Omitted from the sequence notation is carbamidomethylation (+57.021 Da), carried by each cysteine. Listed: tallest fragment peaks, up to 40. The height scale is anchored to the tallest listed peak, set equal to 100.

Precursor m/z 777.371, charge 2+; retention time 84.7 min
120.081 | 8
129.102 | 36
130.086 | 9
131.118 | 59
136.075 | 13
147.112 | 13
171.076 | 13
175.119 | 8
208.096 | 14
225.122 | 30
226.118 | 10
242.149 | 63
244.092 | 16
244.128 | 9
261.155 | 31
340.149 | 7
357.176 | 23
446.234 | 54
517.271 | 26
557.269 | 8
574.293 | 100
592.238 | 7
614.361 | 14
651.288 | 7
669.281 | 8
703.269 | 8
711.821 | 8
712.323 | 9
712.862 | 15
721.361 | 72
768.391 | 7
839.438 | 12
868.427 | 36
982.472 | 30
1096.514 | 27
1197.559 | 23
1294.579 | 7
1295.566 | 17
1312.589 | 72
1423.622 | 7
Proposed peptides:
1. LQDTNNFFGAGQNK, 0.99
Mods: none; Molecular formula: C67H100N20O23; Matched intensity: 80%; Backbone bonds with an ion: 11 of 13; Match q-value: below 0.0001; Order not fixed by the main ion series: L1-Q2, G11-Q12
Peak assignments: imm(F) 120.081, y(1)-H2O 129.102, y(1)-NH3 130.086, y(1) 147.112, b(2)-NH3 225.122, b(2) 242.149, QD internal 244.092, y(2)-NH3 244.128, y(2) 261.155, b(3)-NH3 340.149, b(3) 357.176, y(4) 446.234, y(5) 517.271, y(6)-NH3 557.269, y(6) 574.293, b(6)-NH3 669.281, y(13)-H2O++ 711.821, y(13)-H2O++ isotope 712.323, y(7) 721.361, y(8) 868.427, y(9) 982.472, y(10) 1096.514, y(11) 1197.559, y(12)-H2O 1294.579, y(12)-NH3 1295.566, y(12) 1312.589, y(13)-NH3 1423.622

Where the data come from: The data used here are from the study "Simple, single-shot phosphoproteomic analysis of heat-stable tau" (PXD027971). The study's record names Macaca mulatta and Rattus norvegicus. The sample: material: dorsolateral prefrontal cortex; time: 28.6 years of age; age group: aged; extract: heat-stable fraction, total lysate (unenriched). Digestion enzyme: trypsin. The instrument in this experiment was Q Exactive.